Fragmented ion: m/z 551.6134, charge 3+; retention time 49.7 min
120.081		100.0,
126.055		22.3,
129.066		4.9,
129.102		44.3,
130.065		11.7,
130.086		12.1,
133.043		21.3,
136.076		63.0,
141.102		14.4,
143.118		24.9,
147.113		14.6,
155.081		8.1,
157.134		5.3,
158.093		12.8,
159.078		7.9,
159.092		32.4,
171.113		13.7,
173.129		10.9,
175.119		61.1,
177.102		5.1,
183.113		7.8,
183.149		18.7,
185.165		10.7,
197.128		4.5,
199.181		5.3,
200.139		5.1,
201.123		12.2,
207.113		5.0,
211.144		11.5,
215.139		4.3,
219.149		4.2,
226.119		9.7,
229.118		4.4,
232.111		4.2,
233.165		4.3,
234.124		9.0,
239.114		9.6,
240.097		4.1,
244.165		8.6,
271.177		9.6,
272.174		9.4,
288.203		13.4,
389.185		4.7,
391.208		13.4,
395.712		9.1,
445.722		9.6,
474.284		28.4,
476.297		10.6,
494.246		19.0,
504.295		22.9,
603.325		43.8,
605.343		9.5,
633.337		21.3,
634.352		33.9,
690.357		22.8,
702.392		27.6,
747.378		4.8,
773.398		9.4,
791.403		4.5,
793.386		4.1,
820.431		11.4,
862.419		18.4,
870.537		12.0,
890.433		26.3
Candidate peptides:
1. RAYLEGTC(cam)VEWLR: confident
Mods: carbamidomethylation on C8
Calculated mass: 1651.8141 Da
Source protein: HLA class I histocompatibility antigen, C alpha chain (HLA-C, P10321)
Location: 181-193
Taxon: Homo sapiens
Observed mass: 1651.818 Da
Specificity: one end was not made by the enzyme
Assigned peaks:
- Imm-C(cam), 133.043
- Imm-Y, 136.076
- y1-NH3, 158.093
- Imm-W, 159.092
- y1, 175.119
- y2-NH3, 271.177
- y2, 288.203
- b3, 391.208
- y3, 474.284
- a4, 476.297
- b4, 504.295
- y4, 603.325
- a5, 605.343
- b5, 633.337
- b6, 690.357
- y5, 702.392
- b7-H2O, 773.398
- b7, 791.403
- y6, 862.419

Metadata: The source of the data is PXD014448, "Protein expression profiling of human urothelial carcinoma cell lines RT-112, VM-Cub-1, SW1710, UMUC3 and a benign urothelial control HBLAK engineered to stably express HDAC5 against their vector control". The sample derives from Homo sapiens. Conditions of this sample: strain: HBLAK; material: cultured cells; genotype: empty vector control; health: benign urothelial; medium: CnT-Prime epithelial culture medium. The sample was digested using trypsin. Which instrument and fragmentation? Q Exactive and HCD.